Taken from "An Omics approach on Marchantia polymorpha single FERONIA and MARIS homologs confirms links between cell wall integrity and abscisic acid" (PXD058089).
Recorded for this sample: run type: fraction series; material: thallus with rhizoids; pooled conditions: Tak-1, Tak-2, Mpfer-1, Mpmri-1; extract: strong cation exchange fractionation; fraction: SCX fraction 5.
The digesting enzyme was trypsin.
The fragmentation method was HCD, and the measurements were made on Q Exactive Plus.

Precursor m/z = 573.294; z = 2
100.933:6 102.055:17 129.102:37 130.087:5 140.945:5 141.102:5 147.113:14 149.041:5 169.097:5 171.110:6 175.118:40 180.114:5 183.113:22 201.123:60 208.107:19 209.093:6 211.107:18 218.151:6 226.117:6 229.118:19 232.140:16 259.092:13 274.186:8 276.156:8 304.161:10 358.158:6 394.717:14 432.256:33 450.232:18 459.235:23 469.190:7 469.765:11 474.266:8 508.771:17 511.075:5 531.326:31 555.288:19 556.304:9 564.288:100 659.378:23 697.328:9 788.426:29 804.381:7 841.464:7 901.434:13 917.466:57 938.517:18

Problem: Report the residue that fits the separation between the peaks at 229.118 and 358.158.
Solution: The spacing of 129.040 matches glutamate (E), whose residue mass is 129.043.

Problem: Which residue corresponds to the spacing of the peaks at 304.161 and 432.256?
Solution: The gap comes to 128.095. The residue that fits is lysine (K), residue mass 128.095.

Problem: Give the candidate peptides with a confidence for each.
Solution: EVEEQVKER (0.99)

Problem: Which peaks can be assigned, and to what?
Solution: a1 = 102.06; y1 = 175.12; a2 = 201.12; b2-H2O = 211.11; b2 = 229.12; internal EE = 259.09; y2 = 304.16; b3 = 358.16; y6^2 = 394.72; y3 = 432.26; y7-H2O^2 = 450.23; y7^2 = 459.24; b4-H2O = 469.19; y8^2 = 508.77; y4 = 531.33; p-H2O^2 = 564.29; y5 = 659.38; y6 = 788.43; y7 = 917.47

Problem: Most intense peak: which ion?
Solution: m/z 564.288 is assigned as p-H2O^2, that is, the whole peptide after loss of water.